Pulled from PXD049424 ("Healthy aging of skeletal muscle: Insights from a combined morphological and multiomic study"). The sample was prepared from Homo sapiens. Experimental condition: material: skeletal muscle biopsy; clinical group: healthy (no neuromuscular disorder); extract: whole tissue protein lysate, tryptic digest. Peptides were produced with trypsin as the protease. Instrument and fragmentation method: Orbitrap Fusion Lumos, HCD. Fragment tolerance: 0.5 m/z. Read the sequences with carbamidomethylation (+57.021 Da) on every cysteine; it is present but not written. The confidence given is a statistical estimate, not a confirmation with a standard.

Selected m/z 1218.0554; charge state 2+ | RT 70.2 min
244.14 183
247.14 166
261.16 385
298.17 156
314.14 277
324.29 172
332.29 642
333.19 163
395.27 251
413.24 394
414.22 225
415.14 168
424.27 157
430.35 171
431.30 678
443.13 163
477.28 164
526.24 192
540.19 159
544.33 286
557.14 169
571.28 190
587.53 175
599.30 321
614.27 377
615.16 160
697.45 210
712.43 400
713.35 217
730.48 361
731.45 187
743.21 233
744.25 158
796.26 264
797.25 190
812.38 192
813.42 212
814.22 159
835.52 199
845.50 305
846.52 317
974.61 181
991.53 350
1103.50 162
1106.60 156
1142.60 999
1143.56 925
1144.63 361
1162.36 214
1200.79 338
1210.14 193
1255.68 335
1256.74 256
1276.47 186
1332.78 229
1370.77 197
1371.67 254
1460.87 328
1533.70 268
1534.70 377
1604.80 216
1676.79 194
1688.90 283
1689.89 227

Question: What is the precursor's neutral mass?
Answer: With 1.00728 as the proton mass, (m/z − 1.00728) × 2 = 2434.096 Da.

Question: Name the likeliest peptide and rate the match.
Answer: QSDENGEAAYDLPAEDWIVANK
Confidence: firm

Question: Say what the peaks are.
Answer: 244.14 -> y2-17; 261.16 -> y2; 314.14 -> b3-17; 332.29 -> y3; 413.24 -> y4-18; 431.30 -> y4; 443.13 -> b4-17; 544.33 -> y5; 557.14 -> b5-17; 614.27 -> b6-17; 615.16 -> b6-17 iso1; 712.43 -> y6-18; 713.35 -> y6-18 iso1; 730.48 -> y6; 731.45 -> y6 iso1; 743.21 -> b7-17; 813.42 -> b8-18; 845.50 -> y7; 974.61 -> y8; 1142.60 -> y10; 1162.36 -> b11-18; 1255.68 -> y11; 1256.74 -> y11 iso1; 1276.47 -> b12-17; 1370.77 -> y12; 1533.70 -> y13; 1604.80 -> y14

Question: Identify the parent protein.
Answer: Myosin-binding protein C, slow-type (MYBPC1, Q00872), residues 766 to 787.

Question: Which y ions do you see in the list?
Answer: y2, y3, y4, y5, y6, y7, y8, y10, y11, y12, y13 and y14.